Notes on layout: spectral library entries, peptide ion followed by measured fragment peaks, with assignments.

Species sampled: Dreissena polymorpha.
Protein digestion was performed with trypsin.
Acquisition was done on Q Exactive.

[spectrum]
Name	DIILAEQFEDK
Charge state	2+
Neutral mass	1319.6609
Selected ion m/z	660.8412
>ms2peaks
101.071; 17 <imm Q>
102.056; 30 <imm E>
110.072; 42
120.081; 71 <imm F>
129.103; 62 <y1-H2O>
130.086; 24 <y1-NH3>
136.076; 63
143.118; 24
145.097; 17
147.113; 26 <y1>
157.134; 26
159.091; 31
171.076; 14
171.113; 21
173.092; 15
175.119; 37
183.112; 15
183.149; 25
185.128; 13
187.144; 16
189.087; 14
199.180; 31
201.124; 100 <a2>
215.139; 16
217.082; 22
227.175; 21
229.118; 95 <b2>
286.142; 15
342.202; 24 <b3>
358.161; 14
538.248; 19 <y4>
759.433; 19
773.450; 17
795.354; 19 <y6>
816.460; 47
866.386; 38 <y7>
963.523; 28
979.473; 30 <y8>
1023.541; 13
1092.559; 17 <y9>
Posterior probability: 0.99

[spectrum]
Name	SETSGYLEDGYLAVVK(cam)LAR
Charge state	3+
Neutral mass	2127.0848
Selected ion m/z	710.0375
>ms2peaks
154.050; 15
159.092; 55
170.060; 18
171.077; 27
175.119; 27 <y1>
189.087; 69 <a2>
193.098; 15 <int GY-CO>
201.123; 21
217.082; 73 <b2>
221.092; 14 <int GY>
235.144; 40
237.123; 15
249.159; 14
263.139; 15
265.118; 16
270.124; 14
279.096; 18
308.124; 22 <int SGY>
359.238; 19 <y3>
433.185; 14
544.356; 26 <y4>
581.285; 29
595.273; 13
643.425; 51 <y5>
651.812; 14
742.494; 54 <y6>
790.854; 19
813.531; 100 <y7>
872.445; 30
926.612; 67 <y8>
987.470; 24
1089.681; 14 <y9>
1102.495; 19
1146.699; 35 <y10>
1189.530; 80
1261.728; 39 <y11>
1302.615; 23
1390.768; 32 <y12>
1417.650; 24
1580.705; 20
Posterior probability: 0.90